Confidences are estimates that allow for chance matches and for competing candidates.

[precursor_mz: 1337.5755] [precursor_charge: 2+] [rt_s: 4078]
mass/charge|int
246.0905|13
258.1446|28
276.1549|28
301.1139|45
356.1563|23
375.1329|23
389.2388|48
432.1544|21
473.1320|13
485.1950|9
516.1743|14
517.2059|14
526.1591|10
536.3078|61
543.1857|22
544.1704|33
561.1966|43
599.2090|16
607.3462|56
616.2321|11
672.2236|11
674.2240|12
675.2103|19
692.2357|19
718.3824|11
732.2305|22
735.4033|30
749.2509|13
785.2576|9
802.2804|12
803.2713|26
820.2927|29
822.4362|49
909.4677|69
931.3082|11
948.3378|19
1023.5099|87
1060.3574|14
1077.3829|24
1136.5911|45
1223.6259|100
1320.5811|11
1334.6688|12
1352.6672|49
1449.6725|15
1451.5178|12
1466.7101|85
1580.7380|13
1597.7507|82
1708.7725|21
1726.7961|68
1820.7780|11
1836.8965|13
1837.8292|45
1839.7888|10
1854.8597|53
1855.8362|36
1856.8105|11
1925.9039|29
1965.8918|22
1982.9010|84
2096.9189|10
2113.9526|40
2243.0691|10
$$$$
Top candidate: ADNMEMGAQEMNESLNSSQAFIEK, very strong, 99%
Elemental formula: C108H172N30O43S3 | Monoisotopic mass: 2673.1357 Da | Matched intensity: 84% | Bond coverage: 20 of 23 | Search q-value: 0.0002 | Protein match: Putative tetratricopeptide repeat domain protein (PBR_2866, D8DTB3) | Residues: 2-25 | Taxon: Segatella baroniae | Order taken from the database: A1-N3, E23-K24
Fragment matches:
276.1549,y2
389.2388,y3
536.3078,y4
607.3462,y5
735.4033,y6
822.4362,y7
909.4677,y8
1023.5099,y9
1136.5911,y10
1223.6259,y11
1352.6672,y12
1466.7101,y13
1597.7507,y14
1726.7961,y15
1854.8597,y16
1925.9039,y17
1982.9010,y18
2113.9526,y19
301.1139,b3
432.1544,b4
561.1966,b5
692.2357,b6
749.2509,b7
820.2927,b8
1451.5178,b13
258.1446,y2-H2O
718.3824,y6-NH3
1334.6688,y12-H2O
1449.6725,y13-NH3
1580.7380,y14-NH3
1708.7725,y15-H2O
1837.8292,y16-NH3
1965.8918,y18-NH3
2096.9189,y19-NH3
543.1857,b5-H2O
544.1704,b5-NH3
674.2240,b6-H2O
675.2103,b6-NH3
732.2305,b7-NH3
802.2804,b8-H2O
803.2713,b8-NH3
246.0905,int(NM)
375.1329,int(NME)

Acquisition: Sample species: Segatella baroniae B14. The sample: strain: B14; material: cells; medium: M2-B. Proteins were cut into peptides with trypsin. Instrument = Q Exactive HF; fragmentation = HCD.